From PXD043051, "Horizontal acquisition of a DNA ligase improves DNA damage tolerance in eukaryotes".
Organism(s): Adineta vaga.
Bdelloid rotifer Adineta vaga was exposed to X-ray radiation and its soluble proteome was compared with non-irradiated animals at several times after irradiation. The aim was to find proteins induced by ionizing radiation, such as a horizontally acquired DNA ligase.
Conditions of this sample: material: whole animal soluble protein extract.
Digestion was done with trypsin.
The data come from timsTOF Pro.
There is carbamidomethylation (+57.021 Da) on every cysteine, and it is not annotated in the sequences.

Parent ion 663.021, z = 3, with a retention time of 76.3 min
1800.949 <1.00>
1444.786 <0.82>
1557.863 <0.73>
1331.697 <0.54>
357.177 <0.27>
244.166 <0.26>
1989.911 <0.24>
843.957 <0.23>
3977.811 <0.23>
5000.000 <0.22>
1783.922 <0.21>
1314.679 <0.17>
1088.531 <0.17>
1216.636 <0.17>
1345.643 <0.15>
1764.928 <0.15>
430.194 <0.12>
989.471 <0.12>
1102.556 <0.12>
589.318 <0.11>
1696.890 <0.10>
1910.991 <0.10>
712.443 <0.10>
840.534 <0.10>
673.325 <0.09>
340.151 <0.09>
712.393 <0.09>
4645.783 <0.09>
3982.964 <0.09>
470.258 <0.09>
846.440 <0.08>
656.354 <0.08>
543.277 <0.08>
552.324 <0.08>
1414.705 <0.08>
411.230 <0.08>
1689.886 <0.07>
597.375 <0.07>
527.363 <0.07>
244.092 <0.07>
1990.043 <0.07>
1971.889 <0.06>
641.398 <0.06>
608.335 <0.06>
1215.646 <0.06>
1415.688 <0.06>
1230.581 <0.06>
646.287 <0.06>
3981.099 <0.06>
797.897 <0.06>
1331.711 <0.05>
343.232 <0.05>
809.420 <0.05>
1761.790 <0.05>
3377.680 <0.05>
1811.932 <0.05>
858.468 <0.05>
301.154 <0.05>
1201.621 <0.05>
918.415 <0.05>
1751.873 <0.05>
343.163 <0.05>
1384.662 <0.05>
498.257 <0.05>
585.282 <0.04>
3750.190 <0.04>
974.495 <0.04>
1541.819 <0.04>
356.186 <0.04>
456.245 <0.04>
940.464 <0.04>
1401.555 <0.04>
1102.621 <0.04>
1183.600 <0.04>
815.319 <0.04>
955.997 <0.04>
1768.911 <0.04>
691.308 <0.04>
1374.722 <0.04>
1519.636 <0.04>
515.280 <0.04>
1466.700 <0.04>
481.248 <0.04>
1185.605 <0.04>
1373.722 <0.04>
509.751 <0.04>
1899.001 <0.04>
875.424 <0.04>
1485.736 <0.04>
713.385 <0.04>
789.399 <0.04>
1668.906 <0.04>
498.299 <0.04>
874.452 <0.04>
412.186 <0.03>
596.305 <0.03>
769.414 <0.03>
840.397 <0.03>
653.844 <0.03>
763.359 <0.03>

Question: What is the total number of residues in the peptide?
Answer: 18 residues long.

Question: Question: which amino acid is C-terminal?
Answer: K = lysine.

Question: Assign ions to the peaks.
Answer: 244.166 -> y2 +PK, 343.232 -> y3 +V, 527.363 -> y5 +AL, 641.398 -> y6 +N, 712.443 -> y7 +A, 840.534 -> y8 +K, 1102.621 -> y10 +FD, 1331.697 -> y12 +ND, 1444.786 -> y13 +I, 1557.863 -> y14 +L, 843.957 -> y15++ +E, 1800.949 -> y16 +N, 301.154 -> b3 +SVN, 430.194 -> b4 +E, 543.277 -> b5 +L, 656.354 -> b6 +I, 1314.679 -> y12-NH3, 1668.906 -> y15-H2O, 1783.922 -> y16-NH3, 412.186 -> b4-H2O, 515.280 -> a5, 244.092 -> int. NE, 343.163 -> int. VNE, 357.177 -> int. NEL, 456.245 -> int. VNEL, 470.258 -> int. NELI

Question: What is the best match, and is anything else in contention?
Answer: SVNELINDFDKANALVPK, 99%